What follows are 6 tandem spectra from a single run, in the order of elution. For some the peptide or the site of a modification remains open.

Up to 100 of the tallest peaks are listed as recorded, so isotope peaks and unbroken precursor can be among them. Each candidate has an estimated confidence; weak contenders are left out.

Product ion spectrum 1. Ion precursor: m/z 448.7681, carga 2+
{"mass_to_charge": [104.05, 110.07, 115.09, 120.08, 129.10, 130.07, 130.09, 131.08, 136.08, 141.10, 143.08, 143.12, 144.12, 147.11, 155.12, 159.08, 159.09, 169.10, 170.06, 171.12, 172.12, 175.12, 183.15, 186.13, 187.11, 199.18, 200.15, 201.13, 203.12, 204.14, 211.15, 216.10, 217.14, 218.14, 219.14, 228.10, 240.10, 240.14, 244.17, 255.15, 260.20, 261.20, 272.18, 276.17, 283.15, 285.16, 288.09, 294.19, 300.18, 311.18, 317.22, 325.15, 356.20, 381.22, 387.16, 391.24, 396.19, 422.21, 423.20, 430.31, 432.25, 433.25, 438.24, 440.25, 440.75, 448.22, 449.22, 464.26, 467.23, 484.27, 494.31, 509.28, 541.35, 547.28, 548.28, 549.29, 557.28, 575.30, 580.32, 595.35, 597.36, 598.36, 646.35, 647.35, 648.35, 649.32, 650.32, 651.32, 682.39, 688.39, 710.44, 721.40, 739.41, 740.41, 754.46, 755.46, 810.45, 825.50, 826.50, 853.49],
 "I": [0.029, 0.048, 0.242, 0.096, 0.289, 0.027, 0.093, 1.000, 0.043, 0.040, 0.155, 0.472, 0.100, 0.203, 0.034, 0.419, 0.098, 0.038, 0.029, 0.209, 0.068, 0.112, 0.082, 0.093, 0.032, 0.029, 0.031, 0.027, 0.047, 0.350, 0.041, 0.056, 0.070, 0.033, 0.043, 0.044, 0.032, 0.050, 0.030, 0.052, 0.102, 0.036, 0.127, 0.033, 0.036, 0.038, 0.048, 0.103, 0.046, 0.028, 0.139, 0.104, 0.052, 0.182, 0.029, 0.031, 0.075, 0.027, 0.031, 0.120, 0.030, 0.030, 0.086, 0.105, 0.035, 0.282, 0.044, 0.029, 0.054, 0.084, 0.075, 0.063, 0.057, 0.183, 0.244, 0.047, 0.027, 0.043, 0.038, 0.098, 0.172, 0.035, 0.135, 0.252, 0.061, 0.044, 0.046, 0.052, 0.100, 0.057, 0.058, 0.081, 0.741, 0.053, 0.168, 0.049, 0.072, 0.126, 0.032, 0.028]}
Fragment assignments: y2 (204.14) | y1-H2O (129.10) | a2 (115.09) | y1 (147.11) | y7 (754.46) | b2 (143.08) | y3 (317.22) | y8 (825.50) | y4 (430.31) | y1-NH3 (130.09) | y2-H2O (186.13) | y5-NH3 (541.35) | b5 (467.23) | y7 isotope (755.46) | b6 (580.32) | y2-NH3 (187.11) | b3 (240.10) | y8 isotope (826.50)
Proposed peptide: AAN[Ammonia-loss]VQLIGK
Estimated confidence: 50%
Runners-up: AANVQ[Ammonia-loss]LIGK [25%]
The peaks do not settle the modification site.

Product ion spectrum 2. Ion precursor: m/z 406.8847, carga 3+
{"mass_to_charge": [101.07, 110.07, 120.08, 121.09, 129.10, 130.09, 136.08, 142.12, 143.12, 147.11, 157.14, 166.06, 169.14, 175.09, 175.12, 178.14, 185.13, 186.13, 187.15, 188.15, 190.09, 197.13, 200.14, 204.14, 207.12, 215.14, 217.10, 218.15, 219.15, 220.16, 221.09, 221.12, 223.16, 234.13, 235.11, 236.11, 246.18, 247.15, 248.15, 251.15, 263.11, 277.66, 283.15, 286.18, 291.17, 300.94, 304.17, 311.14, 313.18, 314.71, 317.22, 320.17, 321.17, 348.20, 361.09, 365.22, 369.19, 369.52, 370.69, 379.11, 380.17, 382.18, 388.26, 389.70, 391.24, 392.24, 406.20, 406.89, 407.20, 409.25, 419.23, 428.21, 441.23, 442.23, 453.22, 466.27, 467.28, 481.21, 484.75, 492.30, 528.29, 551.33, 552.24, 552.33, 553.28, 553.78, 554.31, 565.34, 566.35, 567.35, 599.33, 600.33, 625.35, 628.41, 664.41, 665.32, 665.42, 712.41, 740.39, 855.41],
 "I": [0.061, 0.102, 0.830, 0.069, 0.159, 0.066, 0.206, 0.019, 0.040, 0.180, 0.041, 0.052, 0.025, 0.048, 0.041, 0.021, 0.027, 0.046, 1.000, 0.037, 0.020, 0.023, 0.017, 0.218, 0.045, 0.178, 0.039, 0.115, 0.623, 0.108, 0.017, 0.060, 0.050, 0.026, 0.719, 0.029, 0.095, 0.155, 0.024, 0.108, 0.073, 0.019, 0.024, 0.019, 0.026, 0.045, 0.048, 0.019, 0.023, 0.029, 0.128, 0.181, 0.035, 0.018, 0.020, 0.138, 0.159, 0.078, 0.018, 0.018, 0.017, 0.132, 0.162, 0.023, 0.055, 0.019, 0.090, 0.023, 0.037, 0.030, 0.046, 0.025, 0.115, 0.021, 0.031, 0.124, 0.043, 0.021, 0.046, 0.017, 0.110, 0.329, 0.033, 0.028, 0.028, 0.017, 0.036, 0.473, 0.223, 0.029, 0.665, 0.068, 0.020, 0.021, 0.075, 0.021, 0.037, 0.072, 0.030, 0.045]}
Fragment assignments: y9+++ (369.19) | y3 (441.23) | b2 (251.15) | imm(H) (110.07) | y9+++ isotope (369.52) | y3++ (221.12) | a2 (223.16) | y2 (304.17) | y8++ (484.75) | y7 (855.41) | y1 (175.12) | y4 (554.31) | y6 (740.39) | y9++ (553.28) | y7++ (428.21) | y5++ (313.18) | p+++ (406.89) | y3 isotope (442.23) | y5 (625.35) | y4++ (277.66) | y6++ (370.69) | y9++ isotope (553.78)
Proposed peptide: LHLDDALHER
Estimated confidence: 90%

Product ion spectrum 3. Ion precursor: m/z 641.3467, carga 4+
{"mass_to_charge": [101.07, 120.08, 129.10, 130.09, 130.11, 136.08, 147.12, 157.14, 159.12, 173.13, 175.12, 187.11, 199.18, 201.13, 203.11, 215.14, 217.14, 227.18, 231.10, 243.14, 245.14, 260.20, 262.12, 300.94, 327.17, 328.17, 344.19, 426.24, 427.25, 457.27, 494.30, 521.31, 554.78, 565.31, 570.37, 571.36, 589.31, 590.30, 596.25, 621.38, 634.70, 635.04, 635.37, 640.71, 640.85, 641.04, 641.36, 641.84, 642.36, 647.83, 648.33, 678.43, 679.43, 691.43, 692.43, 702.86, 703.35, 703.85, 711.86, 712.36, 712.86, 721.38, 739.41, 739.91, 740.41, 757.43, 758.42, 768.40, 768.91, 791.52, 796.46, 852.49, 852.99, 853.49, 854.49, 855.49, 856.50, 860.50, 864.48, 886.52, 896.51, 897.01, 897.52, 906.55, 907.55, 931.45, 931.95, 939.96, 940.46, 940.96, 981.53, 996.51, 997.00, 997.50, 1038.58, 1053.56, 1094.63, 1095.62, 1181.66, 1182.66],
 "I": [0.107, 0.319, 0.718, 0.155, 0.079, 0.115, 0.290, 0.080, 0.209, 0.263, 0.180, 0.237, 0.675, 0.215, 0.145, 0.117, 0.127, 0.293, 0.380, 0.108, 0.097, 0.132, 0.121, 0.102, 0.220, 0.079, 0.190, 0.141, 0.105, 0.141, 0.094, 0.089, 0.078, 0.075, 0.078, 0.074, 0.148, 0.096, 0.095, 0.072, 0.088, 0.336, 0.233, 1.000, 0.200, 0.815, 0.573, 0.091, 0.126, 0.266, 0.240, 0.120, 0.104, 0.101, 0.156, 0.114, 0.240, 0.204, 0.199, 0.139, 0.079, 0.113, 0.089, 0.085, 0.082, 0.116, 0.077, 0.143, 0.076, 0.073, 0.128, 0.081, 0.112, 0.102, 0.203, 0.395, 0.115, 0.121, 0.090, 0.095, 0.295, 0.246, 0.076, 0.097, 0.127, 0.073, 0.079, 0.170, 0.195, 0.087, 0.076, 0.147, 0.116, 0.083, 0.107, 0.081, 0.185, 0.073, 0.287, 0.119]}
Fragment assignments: a2 (199.18) | imm(F) (120.08) | b2 (227.18) | y11++ (647.83) | y12-NH3++ (703.35) | y11++ isotope (648.33) | y8+++ (327.17) | y12-NH3++ isotope (703.85) | y12++ (711.86) | y16++ isotope (940.46) | internal ITE (344.19) | y1 (175.12) | y16++ (939.96) | y5 (589.31) | y17++ (996.51) | y13++ (768.40) | b4 (457.27) | y12++ isotope (712.36) | y17++ isotope (997.00) | y12-H2O++ (702.86) | imm(Q) (101.07) | y7 (864.48) | y16++ 2nd isotope (940.96) | y17++ 2nd isotope (997.50) | y12++ 2nd isotope (712.86) | y16-NH3++ isotope (931.95) | y9++ (554.78) | y13++ isotope (768.91) | y16-NH3++ (931.45)
Proposed peptide: IITEIIDNNLQSVEDFKNGKDR via the M+1 peak
Estimated confidence: 99%

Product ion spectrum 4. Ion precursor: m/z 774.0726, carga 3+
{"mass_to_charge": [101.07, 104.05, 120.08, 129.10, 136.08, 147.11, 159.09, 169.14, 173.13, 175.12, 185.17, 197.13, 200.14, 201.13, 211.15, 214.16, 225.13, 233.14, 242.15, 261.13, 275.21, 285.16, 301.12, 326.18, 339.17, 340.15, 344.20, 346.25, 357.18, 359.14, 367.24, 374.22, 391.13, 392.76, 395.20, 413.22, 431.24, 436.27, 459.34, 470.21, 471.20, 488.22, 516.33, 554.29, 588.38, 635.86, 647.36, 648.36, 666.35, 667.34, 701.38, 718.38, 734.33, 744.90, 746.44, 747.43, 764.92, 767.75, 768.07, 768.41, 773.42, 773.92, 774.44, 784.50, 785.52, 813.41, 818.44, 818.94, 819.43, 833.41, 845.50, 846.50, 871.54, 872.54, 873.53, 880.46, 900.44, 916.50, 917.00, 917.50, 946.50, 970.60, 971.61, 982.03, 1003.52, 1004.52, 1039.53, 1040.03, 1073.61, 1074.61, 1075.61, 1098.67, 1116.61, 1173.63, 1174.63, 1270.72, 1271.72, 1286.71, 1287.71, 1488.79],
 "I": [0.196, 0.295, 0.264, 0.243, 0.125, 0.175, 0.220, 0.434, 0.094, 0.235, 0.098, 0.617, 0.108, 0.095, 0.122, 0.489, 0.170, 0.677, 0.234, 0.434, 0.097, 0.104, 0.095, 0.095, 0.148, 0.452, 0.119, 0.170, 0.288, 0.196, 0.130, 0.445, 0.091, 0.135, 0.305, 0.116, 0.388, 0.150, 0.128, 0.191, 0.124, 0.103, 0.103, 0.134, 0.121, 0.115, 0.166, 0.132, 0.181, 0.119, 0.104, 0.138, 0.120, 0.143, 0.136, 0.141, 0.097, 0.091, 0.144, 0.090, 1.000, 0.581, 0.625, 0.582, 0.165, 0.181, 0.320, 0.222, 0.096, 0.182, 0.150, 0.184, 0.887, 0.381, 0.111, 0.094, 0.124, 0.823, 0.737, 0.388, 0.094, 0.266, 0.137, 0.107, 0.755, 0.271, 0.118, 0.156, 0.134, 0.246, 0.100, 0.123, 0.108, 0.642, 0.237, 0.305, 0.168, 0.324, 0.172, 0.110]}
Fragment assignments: y8 (871.54) | y17++ (916.50) | y17++ isotope (917.00) | internal PV (197.13) | y7 (784.50) | a2 (214.16) | b3-NH3 (340.15) | internal PV-CO (169.14) | y17++ 2nd isotope (917.50) | y8 isotope (872.54) | y15++ (818.44) | y12 (1270.72) | imm(M) (104.05) | b3 (357.18) | y9 (970.60) | imm(F) (120.08) | y1-H2O (129.10) | b2 (242.15) | y15++ isotope (818.94) | a1 (101.07) | b4-H2O (470.21) | b6-H2O (666.35) | b7-H2O (813.41) | y1 (147.11) | y3 (346.25) | b2-NH3 (225.13) | y12 isotope (1271.72) | y19++ isotope (1040.03) | y8++ (436.27) | b3-H2O (339.17) | p-NH3+++ (768.07) | y14++ (744.90) | y9 isotope (971.61) | y7++ (392.76) | y4 (459.34) | b4-NH3 (471.20) | b8-H2O (900.44) | y10 (1098.67) | y5 (588.38) | internal PVF (344.20) | y19++ (1039.53) | y12++ (635.86) | y14 (1488.79) | internal AK (200.14) | y18++ (982.03) | y13++ (701.38) | b4 (488.22) | y2 (275.21) | y15++ 2nd isotope (819.43) | internal PVE (326.18) | internal GDQ (301.12) | p-H2O+++ (767.75) | internal SMGD (391.13) | p-NH3+++ isotope (768.41)
Proposed peptide: QLDMPVFSMGDQVSPVEIAKK via the M+1 peak
Estimated confidence: 99%

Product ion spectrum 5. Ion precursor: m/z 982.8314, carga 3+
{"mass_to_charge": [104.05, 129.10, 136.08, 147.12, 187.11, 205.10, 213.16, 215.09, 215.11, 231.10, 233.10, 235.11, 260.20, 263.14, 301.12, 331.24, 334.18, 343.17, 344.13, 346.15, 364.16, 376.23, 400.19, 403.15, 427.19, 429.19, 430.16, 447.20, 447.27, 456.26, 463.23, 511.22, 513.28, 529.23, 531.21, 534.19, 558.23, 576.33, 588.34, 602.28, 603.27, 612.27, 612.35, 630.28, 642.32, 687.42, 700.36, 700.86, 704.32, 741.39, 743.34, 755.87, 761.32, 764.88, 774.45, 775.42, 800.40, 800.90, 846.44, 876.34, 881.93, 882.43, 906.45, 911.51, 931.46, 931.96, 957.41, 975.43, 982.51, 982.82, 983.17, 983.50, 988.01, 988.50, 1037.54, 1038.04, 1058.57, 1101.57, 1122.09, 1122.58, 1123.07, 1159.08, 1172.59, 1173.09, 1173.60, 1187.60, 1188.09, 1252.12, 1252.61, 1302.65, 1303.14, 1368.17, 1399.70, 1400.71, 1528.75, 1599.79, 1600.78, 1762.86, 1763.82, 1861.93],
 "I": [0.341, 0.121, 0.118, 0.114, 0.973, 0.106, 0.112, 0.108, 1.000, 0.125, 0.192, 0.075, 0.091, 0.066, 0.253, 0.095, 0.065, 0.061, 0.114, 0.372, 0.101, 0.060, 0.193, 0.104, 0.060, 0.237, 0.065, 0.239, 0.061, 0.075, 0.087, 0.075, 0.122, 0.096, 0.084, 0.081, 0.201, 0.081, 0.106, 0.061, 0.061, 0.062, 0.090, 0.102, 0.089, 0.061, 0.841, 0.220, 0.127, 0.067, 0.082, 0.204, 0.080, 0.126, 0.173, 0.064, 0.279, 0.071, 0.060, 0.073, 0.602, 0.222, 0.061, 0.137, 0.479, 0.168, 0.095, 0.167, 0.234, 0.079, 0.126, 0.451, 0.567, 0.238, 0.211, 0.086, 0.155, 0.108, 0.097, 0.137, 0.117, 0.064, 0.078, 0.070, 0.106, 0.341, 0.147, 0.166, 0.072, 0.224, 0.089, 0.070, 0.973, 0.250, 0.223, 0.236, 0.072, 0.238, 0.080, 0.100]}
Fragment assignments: imm(M) (104.05) | y9-CH4SO (1037.54) | b6 (704.32) | p+++ isotope (983.17) | b2 (231.10) | y1-H2O (129.10) | imm(Y) (136.08) | y1 (147.12) | y21++ 2nd isotope (1173.60) | y20++ (1122.09) | y2 (260.20) | p+++ (982.82) | y21++ (1172.59) | y21++ isotope (1173.09) | b5 (603.27)
Proposed peptide: TEDEKTPYTITPDILGALHEDEAM[Oxidation]LK
Estimated confidence: 25%
Runners-up: TEDEKTPYTITP[Oxidation]DILGALHEDEAMLK [5%]; TEDEKTP[Oxidation]YTITPDILGALHEDEAMLK [5%]
The peaks do not settle the modification site.

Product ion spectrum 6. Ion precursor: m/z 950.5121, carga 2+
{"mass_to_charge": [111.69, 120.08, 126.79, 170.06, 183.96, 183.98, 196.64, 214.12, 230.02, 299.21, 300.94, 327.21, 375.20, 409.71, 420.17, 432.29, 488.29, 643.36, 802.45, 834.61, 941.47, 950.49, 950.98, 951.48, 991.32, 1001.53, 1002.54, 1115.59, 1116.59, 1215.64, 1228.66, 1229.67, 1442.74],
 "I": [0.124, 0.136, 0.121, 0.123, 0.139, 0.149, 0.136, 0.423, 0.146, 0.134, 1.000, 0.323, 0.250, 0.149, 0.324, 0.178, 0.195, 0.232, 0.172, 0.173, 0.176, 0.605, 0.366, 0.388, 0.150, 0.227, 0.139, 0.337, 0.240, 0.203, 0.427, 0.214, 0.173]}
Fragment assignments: y11 (1228.66) | b3 (214.12) | y10 (1115.59) | b4 (327.21) | y3 (375.20) | y10 isotope (1116.59) | y9 (1001.53) | y11 isotope (1229.67) | y4 (488.29) | y13 (1442.74) | y9 isotope (1002.54) | a4 (299.21)
Proposed peptide: GGVIMDVINAEQ[Deamidated]AIIAER
Estimated confidence: 70%
Runners-up: GGVIMDVIN[Deamidated]AEQAIIAER [15%]
The peaks do not settle the modification site.

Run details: Sample details: material: bacterial cells; medium: meat simulation medium; time: exponential growth phase. Digestion was done with trypsin. Which instrument and fragmentation? Q Exactive HF-X and HCD.